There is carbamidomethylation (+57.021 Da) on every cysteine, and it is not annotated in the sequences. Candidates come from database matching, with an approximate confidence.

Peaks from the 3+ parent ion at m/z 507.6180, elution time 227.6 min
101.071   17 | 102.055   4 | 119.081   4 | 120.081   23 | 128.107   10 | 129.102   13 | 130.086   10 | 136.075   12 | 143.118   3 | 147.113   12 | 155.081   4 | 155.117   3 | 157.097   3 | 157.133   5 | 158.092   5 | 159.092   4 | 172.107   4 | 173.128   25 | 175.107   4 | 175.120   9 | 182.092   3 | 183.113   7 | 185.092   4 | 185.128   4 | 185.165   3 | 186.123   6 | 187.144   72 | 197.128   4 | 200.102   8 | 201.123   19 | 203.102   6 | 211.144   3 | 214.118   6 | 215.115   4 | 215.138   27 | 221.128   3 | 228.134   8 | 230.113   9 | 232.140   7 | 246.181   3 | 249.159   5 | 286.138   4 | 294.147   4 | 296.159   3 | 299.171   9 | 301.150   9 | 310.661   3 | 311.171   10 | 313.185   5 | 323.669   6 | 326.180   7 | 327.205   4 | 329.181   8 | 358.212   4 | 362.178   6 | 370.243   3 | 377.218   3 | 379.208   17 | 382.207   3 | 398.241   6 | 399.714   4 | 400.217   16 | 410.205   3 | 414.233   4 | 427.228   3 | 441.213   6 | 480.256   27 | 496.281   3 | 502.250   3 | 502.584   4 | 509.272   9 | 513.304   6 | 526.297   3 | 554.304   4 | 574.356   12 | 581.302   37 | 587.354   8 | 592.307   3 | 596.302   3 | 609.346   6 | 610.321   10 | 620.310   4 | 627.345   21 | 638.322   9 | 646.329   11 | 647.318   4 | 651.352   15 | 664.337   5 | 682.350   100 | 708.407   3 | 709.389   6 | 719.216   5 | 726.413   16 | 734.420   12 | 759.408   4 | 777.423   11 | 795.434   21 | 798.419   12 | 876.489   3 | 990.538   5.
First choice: VTQALNVLTTTFGR
How sure: 99%
Modified residues: none | Monoisotopic mass: 1519.8358 Da | Cleavages seen: 12 of 13 | Organism: Homo sapiens | Observed mass: 1519.832 Da | Order not fixed by the main ion series: V1-T2
Ions assigned:
mz,ion
101.071,immonium Q
120.081,immonium F
157.133,int AL-CO
158.092,y1-NH3
172.107,int QA-CO
173.128,a2
175.107,int TT-CO
175.120,y1
183.113,b2-H2O
185.092,int TT-H2O
185.128,int AL
186.123,int NV-CO
187.144,int LT-CO
197.128,int LT-H2O
200.102,int QA
201.123,b2
203.102,int TT
214.118,int NV
215.115,y2-NH3
215.138,int LT
228.134,int LN
230.113,int TQ
232.140,y2
299.171,int ALN
301.150,int TQA
311.171,b3-H2O
313.185,int QAL
327.205,int LNV
329.181,b3
362.178,y3-NH3
379.208,y3
382.207,b4-H2O
398.241,int ALNV
400.217,b4
414.233,int TQAL
427.228,int QALN
480.256,y4
496.281,b5-NH3
513.304,b5
581.302,y5
610.321,b6-NH3
627.345,b6
664.337,y6-H2O
682.350,y6
708.407,b7-H2O
709.389,b7-NH3
726.413,b7
777.423,y7-H2O
795.434,y7
876.489,y8-H2O
990.538,y9-H2O

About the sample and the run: The sample was taken from Homo sapiens. The sample: material: cell line; strain: TYKNUCP. The digesting enzyme was trypsin. Fragmentation method: HCD.